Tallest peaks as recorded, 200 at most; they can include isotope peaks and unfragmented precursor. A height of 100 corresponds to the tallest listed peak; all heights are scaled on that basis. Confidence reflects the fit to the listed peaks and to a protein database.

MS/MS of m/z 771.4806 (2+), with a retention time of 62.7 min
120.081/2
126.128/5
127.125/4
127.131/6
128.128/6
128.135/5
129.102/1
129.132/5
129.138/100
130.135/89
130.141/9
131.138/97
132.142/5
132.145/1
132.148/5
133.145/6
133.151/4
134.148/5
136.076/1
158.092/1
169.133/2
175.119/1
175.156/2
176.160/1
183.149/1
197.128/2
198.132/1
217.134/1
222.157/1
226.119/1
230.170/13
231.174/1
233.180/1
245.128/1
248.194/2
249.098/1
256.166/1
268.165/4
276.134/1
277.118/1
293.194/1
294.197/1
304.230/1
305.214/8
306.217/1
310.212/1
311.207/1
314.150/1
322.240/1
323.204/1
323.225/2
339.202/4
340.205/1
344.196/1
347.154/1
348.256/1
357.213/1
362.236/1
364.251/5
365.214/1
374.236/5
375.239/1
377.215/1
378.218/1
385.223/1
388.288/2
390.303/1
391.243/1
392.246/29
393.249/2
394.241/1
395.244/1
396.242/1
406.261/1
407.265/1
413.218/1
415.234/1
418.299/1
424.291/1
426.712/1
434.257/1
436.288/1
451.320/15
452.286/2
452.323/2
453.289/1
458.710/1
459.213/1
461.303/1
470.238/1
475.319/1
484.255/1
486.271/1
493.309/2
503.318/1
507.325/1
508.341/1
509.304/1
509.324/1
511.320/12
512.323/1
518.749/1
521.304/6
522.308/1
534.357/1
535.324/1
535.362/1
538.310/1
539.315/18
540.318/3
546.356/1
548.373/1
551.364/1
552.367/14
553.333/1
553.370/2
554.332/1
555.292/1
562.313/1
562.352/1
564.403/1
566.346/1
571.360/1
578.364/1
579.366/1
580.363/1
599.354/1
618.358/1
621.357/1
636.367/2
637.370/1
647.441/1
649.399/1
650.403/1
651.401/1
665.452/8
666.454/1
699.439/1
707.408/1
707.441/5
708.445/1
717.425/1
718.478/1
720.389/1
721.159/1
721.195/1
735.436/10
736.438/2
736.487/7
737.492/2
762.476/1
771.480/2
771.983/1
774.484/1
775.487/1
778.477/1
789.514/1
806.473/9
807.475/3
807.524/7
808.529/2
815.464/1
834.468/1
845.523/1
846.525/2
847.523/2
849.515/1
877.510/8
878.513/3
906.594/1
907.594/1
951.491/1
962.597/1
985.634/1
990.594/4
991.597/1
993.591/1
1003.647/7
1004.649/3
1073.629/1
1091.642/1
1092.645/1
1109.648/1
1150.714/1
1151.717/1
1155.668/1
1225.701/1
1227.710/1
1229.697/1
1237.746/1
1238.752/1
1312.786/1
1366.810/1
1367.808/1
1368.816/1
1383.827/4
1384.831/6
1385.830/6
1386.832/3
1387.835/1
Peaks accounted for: 120.081 immonium F, 126.128 reporter, 127.125 reporter, 127.131 reporter, 128.128 reporter, 128.135 reporter, 129.132 reporter, 129.138 reporter, 130.135 reporter, 130.141 reporter, 131.138 reporter, 132.142 reporter, 132.145 reporter, 132.148 reporter, 133.145 reporter, 133.151 reporter, 134.148 reporter, 169.133 int(PV-CO), 197.128 int(PV), 198.132 int(PV) iso1, 217.134 int(FP-CO), 245.128 int(FP), 256.166 int(AAL), 268.165 int(PVA), 305.214 cleaved tag, 306.217 cleaved tag iso1, 339.202 int(PVAA), 340.205 int(PVAA) iso1, 344.196 int(FPV), 357.213 int(AALT), 364.251 a1, 392.246 b1, 393.249 b1 iso1, 415.234 int(FPVA), 451.320 y1, 452.286 int(PVAAL), 452.323 y1 iso1, 453.289 int(PVAAL) iso1, 511.320 a2, 512.323 a2 iso1, 521.304 b2-H2O, 522.308 b2-H2O iso1, 534.357 y2-H2O, 535.362 y2-H2O iso1, 539.315 b2, 540.318 b2 iso1, 552.367 y2, 553.333 int(PVAALT), 553.370 y2 iso1, 618.358 b3-H2O, 636.367 b3, 637.370 b3 iso1, 647.441 y3-H2O, 665.452 y3, 666.454 y3 iso1, 707.441 a4, 708.445 a4 iso1, 717.425 b4-H2O, 718.478 y4-H2O, 735.436 b4, 736.438 b4 iso1, 736.487 y4, 737.492 y4 iso1, 762.476 precursor-H2O++, 771.480 precursor++, 771.983 precursor++ iso1, 778.477 a5, 789.514 y5-H2O, 806.473 b5, 807.475 b5 iso1, 807.524 y5, 808.529 y5 iso1, 849.515 a6, 877.510 b6, 878.513 b6 iso1, 906.594 y6, 907.594 y6 iso1, 962.597 a7, 985.634 y7-H2O, 990.594 b7, 991.597 b7 iso1, 1003.647 y7, 1004.649 y7 iso1, 1073.629 b8-H2O, 1091.642 b8, 1092.645 b8 iso1, 1150.714 y8, 1151.717 y8 iso1
Match: (tmtpro)-SFPVAALTK(tmtpro)
How sure: 99%
Modified residues: a TMTpro tag on the N-terminus and a TMTpro tag on K9; Calculated monoisotopic mass: 1540.9474 Da; Precursor mass error: -0.5 ppm; Bonds covered: 8 of 8; Observed mass: 1540.947 Da

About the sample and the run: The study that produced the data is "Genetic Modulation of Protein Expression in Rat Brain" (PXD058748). Derived from Rattus norvegicus. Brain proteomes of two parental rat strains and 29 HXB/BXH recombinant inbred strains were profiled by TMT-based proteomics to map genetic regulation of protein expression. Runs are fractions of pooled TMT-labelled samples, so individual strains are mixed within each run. Conditions of this sample: material: whole brain. Digest: trypsin. Mass spectrometer: Orbitrap Fusion. Fragmentation method: HCD.